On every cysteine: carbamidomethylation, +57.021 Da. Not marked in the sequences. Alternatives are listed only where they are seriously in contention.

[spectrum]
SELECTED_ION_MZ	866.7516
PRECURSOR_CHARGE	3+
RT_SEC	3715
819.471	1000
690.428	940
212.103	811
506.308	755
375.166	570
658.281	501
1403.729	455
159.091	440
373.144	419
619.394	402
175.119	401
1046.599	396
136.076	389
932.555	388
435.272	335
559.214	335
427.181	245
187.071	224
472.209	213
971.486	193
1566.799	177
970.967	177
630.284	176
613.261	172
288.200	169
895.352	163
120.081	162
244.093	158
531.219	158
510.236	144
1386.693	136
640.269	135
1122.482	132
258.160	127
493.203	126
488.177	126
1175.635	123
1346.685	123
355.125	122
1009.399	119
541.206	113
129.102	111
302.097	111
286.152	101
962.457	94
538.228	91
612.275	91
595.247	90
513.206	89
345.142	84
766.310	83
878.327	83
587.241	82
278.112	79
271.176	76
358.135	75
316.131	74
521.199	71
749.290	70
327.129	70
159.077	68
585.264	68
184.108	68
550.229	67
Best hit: ADGEWVPNYYGGNENLEAIAFLR (99%)
Modifications: none
Formula: C118H168N30O37
Calculated monoisotopic mass: 2597.2187 Da
Precursor mass error: +5.5 ppm
Intensity explained: 77%
Backbone bonds with an ion: 16 of 22
Observed mass: 2597.233 Da
Order taken from the database: A1-D2, E4-W5, P7-Y9, G11-N13
Matched peaks:
y7 819.47
y6 690.43
int(PN) 212.10
y4 506.31
int(PNY) 375.17
b6 658.28
y13 1403.73
immonium W 159.09
y5 619.39
y1 175.12
y9 1046.60
immonium Y 136.08
y8 932.56
y3 435.27
b5 559.21
b2 187.07
y14 1566.80
y17^2 970.97
a6 630.28
y2 288.20
immonium F 120.08
b3 244.09
a5 531.22
y13-NH3 1386.69
b6-H2O 640.27
int(DGEW) 488.18
y10 1175.64
b4-H2O 355.13
b5-H2O 541.21
int(DGE) 302.10
y17-NH3^2 962.46
int(PNYY) 538.23
int(PNYYG) 595.25
int(NY) 278.11
y2-NH3 271.18
int(NEN) 358.14
int(EW) 316.13
a2 159.08
int(PN-CO) 184.11

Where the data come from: Protein digestion was performed with trypsin. The instrument in this experiment was Q Exactive; ions were fragmented by HCD.